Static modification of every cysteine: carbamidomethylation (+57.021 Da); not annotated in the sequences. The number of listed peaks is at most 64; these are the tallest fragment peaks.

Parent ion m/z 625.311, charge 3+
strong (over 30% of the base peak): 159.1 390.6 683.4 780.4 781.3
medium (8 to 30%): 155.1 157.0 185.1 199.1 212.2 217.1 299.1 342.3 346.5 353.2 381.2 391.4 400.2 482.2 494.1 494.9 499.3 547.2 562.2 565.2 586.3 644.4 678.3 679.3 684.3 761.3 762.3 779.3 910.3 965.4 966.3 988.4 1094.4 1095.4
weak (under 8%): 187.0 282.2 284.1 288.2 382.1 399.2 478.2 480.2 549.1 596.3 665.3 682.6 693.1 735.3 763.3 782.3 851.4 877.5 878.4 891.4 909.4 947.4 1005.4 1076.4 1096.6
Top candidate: SPDGAHLTWEPPSVTSGK[Label:13C(6)15N(2)] (firm, 99%)
Modifications: a heavy SILAC label on K18
Calculated monoisotopic mass: 1872.9097 Da
Share of listed intensity explained: 68%
Backbone bonds with an ion: 13 of 17
Protein: Host cell factor 1 (HCFC1, P51610)
Protein's organism: Homo sapiens
Marked peaks: {"y8": 780.4, "y7": 683.4, "y8^2 or b8^2": 390.6, "y8+i": 781.3, "imm(W)": 159.1, "b8": 779.3, "y7^2": 342.3, "y4": 400.2, "y7+i": 684.3, "a2": 157.0, "b2": 185.1, "y8-18 or b8-17": 762.3, "b9": 965.4, "y6": 586.3, "b10": 1094.4, "b8-18": 761.3, "b6": 565.2, "y3": 299.1, "b7": 678.3, "y5-17": 482.2, "b9+i": 966.3, "y5": 499.3, "y2": 212.2, "y1": 155.1, "y7-18": 665.3, "y9": 909.4, "b17-18^2": 851.4, "b9-18": 947.4, "y9-18": 891.4, "b10-18": 1076.4}

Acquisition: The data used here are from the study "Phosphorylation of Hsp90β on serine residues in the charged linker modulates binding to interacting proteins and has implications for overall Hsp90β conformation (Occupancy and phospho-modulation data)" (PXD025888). Sample source (organism): Homo sapiens. Recorded on Orbitrap Fusion. Low-resolution MS/MS; allow 0.5 m/z on fragment masses.